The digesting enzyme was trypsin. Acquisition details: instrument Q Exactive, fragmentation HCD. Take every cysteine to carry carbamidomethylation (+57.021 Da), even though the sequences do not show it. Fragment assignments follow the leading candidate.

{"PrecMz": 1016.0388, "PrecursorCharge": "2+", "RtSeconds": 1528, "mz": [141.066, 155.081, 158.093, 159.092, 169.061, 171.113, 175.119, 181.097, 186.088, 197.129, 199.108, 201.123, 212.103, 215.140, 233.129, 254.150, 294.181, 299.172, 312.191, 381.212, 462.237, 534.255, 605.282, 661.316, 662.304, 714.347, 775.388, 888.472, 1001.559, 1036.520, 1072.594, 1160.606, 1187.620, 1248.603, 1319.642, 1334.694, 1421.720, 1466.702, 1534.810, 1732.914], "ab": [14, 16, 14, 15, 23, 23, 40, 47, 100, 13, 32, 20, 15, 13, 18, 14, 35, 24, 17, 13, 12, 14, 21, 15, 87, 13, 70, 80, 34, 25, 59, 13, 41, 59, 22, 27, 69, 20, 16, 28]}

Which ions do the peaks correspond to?
175.119,y1
605.282,y7
662.304,y8
775.388,y9
888.472,y10
1001.559,y11
1072.594,y12
1187.620,y13
1334.694,y14
1421.720,y15
1534.810,y16
1732.914,y18
186.088,b2
299.172,b3
169.061,b2-NH3
158.093,a2
171.113,int IG
181.097,int PT-H2O
197.129,int TI-H2O
199.108,int PT
201.123,int IS
215.140,int TI
294.181,int IPT-H2O
312.191,int IPT
661.316,int PTISFD

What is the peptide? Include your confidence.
{"ANIPTISFDAIIIGGGGAGMR": 0.99}

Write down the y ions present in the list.
y1, y7, y8, y9, y10, y11, y12, y13, y14, y15, y16 and y18.

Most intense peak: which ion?
That's b2 at m/z 186.088, in other words the first 2 residues (AN), charge 1+.